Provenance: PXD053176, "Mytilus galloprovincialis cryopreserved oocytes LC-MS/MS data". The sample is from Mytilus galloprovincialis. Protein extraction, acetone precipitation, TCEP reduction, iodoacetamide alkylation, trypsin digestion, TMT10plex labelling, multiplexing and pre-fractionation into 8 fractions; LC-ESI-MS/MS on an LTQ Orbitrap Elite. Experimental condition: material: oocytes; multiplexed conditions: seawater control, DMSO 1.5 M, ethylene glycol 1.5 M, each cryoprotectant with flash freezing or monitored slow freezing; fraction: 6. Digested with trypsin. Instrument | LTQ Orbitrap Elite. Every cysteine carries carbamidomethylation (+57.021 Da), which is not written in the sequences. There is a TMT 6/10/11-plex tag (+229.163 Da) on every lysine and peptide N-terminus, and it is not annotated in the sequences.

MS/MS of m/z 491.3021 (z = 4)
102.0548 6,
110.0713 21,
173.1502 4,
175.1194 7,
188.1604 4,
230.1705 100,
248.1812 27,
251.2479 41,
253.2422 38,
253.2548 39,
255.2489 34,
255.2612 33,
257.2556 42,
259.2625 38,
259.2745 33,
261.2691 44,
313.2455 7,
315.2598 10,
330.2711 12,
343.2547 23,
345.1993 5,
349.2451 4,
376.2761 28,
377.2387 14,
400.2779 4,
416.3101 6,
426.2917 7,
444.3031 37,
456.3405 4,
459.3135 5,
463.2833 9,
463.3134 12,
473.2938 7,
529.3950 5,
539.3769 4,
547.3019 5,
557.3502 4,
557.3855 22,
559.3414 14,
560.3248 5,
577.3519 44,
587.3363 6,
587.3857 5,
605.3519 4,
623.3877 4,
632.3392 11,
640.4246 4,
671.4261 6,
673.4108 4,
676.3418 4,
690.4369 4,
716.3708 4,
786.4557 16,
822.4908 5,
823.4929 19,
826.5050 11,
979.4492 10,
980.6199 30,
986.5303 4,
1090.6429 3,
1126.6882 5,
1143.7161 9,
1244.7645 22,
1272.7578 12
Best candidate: LTLNDKEINSK
Match probability: 99%
Modified residues: only the fixed ones | Precursor mass error: +1.4 ppm | Share of listed intensity explained: 40% | From protein: VWFD domain-containing protein (MGAL_10B092382A, A0A8B6HNF8) | Position in protein: 1335-1345 | Observed mass: 1961.179 Da
Matched peaks: 102.0548 = imm E; 230.1705 = cleaved tag; 315.2598 = a1; 343.2547 = b1; 376.2761 = y1; 416.3101 = a2; 426.2917 = b2-H2O; 444.3031 = b2; 463.3134 = y2; 529.3950 = a3; 539.3769 = b3-H2O; 557.3855 = b3; 559.3414 = y3-H2O; 560.3248 = y3-NH3; 577.3519 = y3; 587.3363 = int(NDK); 671.4261 = b4; 673.4108 = y4-NH3; 690.4369 = y4; 786.4557 = b5; 1126.6882 = b6-NH3; 1143.7161 = b6; 1244.7645 = a7; 1272.7578 = b7